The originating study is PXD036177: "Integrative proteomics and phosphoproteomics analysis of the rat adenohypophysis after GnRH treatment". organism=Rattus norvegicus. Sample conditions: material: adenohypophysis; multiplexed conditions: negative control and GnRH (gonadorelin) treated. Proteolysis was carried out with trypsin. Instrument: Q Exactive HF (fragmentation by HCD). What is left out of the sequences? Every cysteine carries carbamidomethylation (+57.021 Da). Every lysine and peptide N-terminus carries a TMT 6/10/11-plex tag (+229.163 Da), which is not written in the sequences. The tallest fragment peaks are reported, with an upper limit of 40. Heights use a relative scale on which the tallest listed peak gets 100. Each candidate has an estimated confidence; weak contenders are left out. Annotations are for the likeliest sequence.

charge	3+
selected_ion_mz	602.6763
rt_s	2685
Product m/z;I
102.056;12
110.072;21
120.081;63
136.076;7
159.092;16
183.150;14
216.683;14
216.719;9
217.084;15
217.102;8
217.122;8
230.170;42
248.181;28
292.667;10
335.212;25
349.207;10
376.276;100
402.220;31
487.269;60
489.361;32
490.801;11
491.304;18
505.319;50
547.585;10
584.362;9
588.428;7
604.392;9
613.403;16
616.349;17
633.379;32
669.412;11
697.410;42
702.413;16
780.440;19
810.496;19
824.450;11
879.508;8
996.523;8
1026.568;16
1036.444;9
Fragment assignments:
mz,ion
376.28,y1 +K
505.32,y2 +E
633.38,y3 +Q
780.44,y4 +F
996.52,y6 +SE
487.27,b2 +EQ
697.41,b4 +PI
810.50,b5 +L
1026.57,b7 +SE
616.35,y3-NH3
879.51,b6-H2O
669.41,a4
217.08,int(SE)
102.06,imm E
120.08,imm F
230.17,tag ion
First choice: EQPILSEFQEK [high, 99%]
PTMs: only the fixed ones
Calculated monoisotopic mass: 1804.9977 Da
Explained intensity: 60%
Bond coverage: 7 of 10
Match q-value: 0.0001
Observed mass: 1805.007 Da